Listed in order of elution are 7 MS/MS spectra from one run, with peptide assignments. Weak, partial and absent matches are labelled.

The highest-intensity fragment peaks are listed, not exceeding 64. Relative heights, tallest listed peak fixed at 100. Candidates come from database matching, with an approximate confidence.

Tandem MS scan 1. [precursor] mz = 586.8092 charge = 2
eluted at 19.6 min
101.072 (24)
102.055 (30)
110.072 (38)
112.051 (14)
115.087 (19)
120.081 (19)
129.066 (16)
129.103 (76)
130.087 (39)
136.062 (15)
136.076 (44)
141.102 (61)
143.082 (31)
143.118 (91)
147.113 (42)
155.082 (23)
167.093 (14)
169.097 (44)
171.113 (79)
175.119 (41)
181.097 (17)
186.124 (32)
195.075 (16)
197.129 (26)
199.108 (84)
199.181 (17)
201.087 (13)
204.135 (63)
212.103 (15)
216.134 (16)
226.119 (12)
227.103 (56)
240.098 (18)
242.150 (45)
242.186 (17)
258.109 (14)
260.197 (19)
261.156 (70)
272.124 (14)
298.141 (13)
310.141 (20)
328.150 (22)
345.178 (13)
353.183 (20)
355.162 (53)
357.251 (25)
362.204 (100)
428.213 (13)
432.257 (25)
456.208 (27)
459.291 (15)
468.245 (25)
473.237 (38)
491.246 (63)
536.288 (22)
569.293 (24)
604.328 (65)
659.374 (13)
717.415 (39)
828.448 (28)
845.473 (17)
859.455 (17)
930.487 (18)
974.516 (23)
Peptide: unknown

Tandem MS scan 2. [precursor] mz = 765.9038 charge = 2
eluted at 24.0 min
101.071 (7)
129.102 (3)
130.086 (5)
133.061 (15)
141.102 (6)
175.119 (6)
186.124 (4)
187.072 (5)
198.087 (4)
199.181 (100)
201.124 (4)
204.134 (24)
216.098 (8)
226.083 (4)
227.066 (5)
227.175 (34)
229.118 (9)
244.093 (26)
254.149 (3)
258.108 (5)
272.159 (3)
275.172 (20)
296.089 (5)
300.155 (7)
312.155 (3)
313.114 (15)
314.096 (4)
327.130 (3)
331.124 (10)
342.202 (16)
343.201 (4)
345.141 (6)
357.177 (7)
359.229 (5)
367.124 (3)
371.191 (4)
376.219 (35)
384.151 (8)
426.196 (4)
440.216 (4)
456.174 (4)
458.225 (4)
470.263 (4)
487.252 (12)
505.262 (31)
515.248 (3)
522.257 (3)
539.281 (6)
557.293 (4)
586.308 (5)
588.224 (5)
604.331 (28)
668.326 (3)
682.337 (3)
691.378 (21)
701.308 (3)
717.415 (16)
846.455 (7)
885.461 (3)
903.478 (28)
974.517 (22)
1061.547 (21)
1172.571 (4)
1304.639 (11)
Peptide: no reliable match

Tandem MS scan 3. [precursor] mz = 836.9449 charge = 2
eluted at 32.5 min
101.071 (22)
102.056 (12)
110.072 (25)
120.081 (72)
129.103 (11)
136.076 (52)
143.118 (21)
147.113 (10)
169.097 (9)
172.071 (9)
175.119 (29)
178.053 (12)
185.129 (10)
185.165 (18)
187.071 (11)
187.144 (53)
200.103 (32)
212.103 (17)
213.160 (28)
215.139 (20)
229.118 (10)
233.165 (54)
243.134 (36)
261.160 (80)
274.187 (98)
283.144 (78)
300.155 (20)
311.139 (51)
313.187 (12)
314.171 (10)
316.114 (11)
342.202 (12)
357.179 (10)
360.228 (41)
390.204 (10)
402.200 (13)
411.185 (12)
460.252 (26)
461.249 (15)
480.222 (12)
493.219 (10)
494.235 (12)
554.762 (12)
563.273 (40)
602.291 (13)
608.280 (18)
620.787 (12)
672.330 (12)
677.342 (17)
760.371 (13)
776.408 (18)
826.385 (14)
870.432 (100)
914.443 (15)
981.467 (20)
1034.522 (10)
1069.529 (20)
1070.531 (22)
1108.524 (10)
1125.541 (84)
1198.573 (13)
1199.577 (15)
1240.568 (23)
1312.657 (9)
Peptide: FIVLEAQPTPDADVR selected as M+2
Estimated probability: 99%
Modifications: none; Share of listed intensity explained: 42%; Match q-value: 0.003; Source protein: ATP-dependent exonuclease SbcCD, C subunit-like protein (A1507_15270, A0A177NBS2)
Assignments:
175.12: y1 +R
274.19: y2 +V
460.25: y4 +AD
672.33: y6 +PD
870.43: y8 +PT
1069.53: y10 +AQ
1198.57: y11 +E
261.16: b2 +FI
360.23: b3 +V
981.47: y9-NH3
233.17: a2
314.17: internal-LEA
342.20: internal-VLE
411.19: internal-PTPD
101.07: Imm-Q
102.06: Imm-E
120.08: Imm-F
1070.53: y10 isotope
1199.58: y11 isotope

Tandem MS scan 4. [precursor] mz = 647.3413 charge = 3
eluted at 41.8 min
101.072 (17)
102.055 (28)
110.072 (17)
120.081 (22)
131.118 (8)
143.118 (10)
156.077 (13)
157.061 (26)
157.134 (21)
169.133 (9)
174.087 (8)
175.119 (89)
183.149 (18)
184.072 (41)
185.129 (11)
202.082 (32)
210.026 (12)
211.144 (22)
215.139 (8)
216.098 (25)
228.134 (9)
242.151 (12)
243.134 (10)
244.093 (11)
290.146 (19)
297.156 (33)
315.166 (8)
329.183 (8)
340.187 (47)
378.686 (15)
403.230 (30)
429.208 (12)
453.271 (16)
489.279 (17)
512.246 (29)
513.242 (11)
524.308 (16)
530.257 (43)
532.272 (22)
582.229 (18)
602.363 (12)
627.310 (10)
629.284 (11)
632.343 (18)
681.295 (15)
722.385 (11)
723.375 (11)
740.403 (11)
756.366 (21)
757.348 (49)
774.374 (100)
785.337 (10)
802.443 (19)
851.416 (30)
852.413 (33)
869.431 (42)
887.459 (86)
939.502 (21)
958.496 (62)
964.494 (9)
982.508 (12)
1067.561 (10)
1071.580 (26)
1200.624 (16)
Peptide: [+57.0215]-GSINTPLELAIQNEIDR
Estimated probability: 70%
Assignments:
175.12: y1 +R
290.15: y2 +D
403.23: y3 +I
532.27: y4 +E
774.37: y6 +QN
887.46: y7 +I
958.50: y8 +A
1071.58: y9 +L
1200.62: y10 +E
202.08: b2 +[+57.0215]-GS
315.17: b3 +I
429.21: b4 +N
530.26: b5 +T
627.31: b6 +P
869.43: b8 +LE
629.28: y5-NH3
756.37: y6-H2O
757.35: y6-NH3
378.69: y6-H2O 2+
184.07: b2-H2O
297.16: b3-H2O
512.25: b5-H2O
722.39: b7-H2O
852.41: b8-NH3
174.09: a2
157.13: internal-LA-CO
183.15: internal-PL-CO
185.13: internal-LA
211.14: internal-PL
215.14: internal-LE-CO
216.10: internal-NT
228.13: internal-IN
242.15: internal-IQ
243.13: internal-LE
244.09: internal-NE
329.18: internal-INT
340.19: internal-PLE
453.27: internal-PLEL
524.31: internal-PLELA
101.07: Imm-Q
102.06: Imm-E

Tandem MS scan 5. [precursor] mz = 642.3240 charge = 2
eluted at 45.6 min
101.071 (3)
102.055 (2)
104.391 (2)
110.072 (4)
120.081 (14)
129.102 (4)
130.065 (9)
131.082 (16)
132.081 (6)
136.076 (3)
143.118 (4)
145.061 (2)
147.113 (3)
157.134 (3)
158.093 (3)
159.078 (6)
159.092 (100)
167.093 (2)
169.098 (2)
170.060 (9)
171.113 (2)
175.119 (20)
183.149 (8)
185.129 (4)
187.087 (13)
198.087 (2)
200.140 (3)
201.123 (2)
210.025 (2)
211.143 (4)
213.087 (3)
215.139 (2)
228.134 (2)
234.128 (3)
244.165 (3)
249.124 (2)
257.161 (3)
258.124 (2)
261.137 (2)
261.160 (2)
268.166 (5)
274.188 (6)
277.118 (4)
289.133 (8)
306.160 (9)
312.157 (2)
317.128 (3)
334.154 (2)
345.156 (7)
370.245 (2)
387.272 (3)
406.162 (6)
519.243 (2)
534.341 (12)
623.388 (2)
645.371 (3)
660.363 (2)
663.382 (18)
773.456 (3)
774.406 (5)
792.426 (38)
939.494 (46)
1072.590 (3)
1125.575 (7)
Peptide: SAWFEEFLVR
Estimated probability: 99%
Modifications: none; Share of listed intensity explained: 70%; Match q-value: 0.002
Assignments:
175.12: y1 +R
274.19: y2 +V
387.27: y3 +L
534.34: y4 +F
663.38: y5 +E
792.43: y6 +E
939.49: y7 +F
1125.58: y8 +W
159.08: b2 +SA
345.16: b3 +W
158.09: y1-NH3
257.16: y2-NH3
370.25: y3-NH3
645.37: y5-H2O
131.08: a2
249.12: internal-FE-CO
258.12: internal-AW
261.16: internal-FL
277.12: internal-FE
306.16: internal-WF-CO
334.15: internal-WF
406.16: internal-FEE
519.24: internal-EEFL
102.06: Imm-E
120.08: Imm-F
159.09: Imm-W

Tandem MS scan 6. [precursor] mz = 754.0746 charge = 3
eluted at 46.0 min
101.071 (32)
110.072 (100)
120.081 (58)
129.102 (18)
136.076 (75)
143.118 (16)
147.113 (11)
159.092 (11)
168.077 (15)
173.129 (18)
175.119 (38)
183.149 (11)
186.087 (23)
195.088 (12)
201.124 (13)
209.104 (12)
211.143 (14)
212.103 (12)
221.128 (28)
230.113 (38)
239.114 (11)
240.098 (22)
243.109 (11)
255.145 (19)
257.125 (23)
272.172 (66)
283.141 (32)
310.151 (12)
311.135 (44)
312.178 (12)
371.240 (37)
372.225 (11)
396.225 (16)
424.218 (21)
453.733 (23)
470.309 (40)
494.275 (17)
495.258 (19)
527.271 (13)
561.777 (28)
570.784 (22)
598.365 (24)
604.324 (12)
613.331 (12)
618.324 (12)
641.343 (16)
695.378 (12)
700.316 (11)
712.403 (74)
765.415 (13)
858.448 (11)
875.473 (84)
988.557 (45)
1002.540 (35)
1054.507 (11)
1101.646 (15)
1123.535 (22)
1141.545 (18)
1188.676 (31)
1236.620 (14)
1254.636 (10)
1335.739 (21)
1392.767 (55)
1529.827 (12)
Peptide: QGAALAFAHGFSILYNQVVPR selected as M+1
Estimated probability: 99%
Modifications: none; Share of listed intensity explained: 77%; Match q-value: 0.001; Source protein: Ketol-acid reductoisomerase (NADP(+)) (ilvC, A0A177MXR0)
Assignments:
175.12: y1 +R
272.17: y2 +P
371.24: y3 +V
470.31: y4 +V
598.37: y5 +Q
712.40: y6 +N
875.47: y7 +Y
988.56: y8 +L
1101.65: y9 +I
1188.68: y10 +S
1335.74: y11 +F
1392.77: y12 +G
1529.83: y13 +H
765.42: y13 2+
186.09: b2 +QG
257.13: b3 +A
255.15: y2-NH3
695.38: y6-NH3
858.45: y7-NH3
168.08: b2-H2O
239.11: b3-H2O
240.10: b3-NH3
310.15: b4-H2O
311.14: b4-NH3
424.22: b5-NH3
494.28: b6-H2O
495.26: b6-NH3
641.34: b7-H2O
453.73: b10-H2O 2+
1054.51: b11-NH3
527.27: b11-H2O 2+
1141.55: b12-NH3
570.78: b12-H2O 2+
1254.64: b13-NH3
101.07: a1
173.13: internal-SI-CO
195.09: internal-HG
201.12: internal-SI
209.10: internal-AH
243.11: internal-NQ
110.07: Imm-H
120.08: Imm-F
136.08: Imm-Y

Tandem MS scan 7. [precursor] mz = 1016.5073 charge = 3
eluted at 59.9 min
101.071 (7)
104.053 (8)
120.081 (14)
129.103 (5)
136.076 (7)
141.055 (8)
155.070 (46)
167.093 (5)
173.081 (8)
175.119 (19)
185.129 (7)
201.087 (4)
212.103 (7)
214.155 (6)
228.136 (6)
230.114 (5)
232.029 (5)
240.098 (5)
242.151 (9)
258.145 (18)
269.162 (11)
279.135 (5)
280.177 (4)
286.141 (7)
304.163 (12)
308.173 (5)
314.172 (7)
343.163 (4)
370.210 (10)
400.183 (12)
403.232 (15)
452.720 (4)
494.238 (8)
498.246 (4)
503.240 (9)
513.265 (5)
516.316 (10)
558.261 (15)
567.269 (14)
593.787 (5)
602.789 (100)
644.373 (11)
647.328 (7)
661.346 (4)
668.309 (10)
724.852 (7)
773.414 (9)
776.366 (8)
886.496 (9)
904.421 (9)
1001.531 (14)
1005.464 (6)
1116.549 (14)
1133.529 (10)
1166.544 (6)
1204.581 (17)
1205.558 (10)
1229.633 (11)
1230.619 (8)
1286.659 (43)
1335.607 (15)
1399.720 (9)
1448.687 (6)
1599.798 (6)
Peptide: H[+57.0215]IGPNAEQTQAMLAELGLDDLEQIVER
Estimated probability: 45%
Also possible: [+57.0215]-HIGPNAEQTQAMLAELGLDDLEQIVER (prob. 15%)
The peaks do not settle the modification site.
Assignments under the best match:
175.12: y1 +R
304.16: y2 +E
403.23: y3 +V
516.32: y4 +I
644.37: y5 +Q
773.41: y6 +E
886.50: y7 +L
1001.53: y8 +D
1116.55: y9 +D
1229.63: y10 +L
1286.66: y11 +G
1399.72: y12 +L
1599.80: y14 +AE
308.17: b2 +H[+57.0215]I
647.33: b6
776.37: b7 +E
904.42: b8 +Q
452.72: b8 2+
1005.46: b9 +T
503.24: b9 2+
1133.53: b10 +Q
567.27: b10 2+
1204.58: b11 +A
602.79: b11 2+
1335.61: b12 +M
668.31: b12 2+
1448.69: b13 +L
724.85: b13 2+
314.17: y5-NH3 2+
494.24: b9-H2O 2+
558.26: b10-H2O 2+
593.79: b11-H2O 2+
167.09: a1
280.18: a2
185.13: internal-LA
201.09: internal-AE
212.10: internal-PN
214.16: internal-QI-CO
230.11: internal-QT
242.15: internal-QI
286.14: internal-GLD
101.07: Imm-Q
104.05: Imm-M

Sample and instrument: Organism: Methylomonas sp. The study asks why a single-point mutation (L219M) in alanyl-tRNA synthetase raises lactate tolerance in the methanotroph Methylomonas sp. DH-1. Whole-cell proteomes of strains carrying wild-type AlaRS or AlaRS L219M were compared under normal growth and lactate stress. Cell lysate proteins (100 µg) in TEAB reduced with DTT, alkylated with IAA, trypsin-digested, desalted on Oasis HLB; nanoLC on PepMap C18 50 cm, 130 min gradient; Q Exactive Plus positive mode, data-dependent top 12. Conditions of this sample: strain: DH-1; material: cells; medium: nitrate mineral salts medium with 20% methane. Digestion: trypsin. The spectra come from Q Exactive Plus, and fragmentation was by HCD.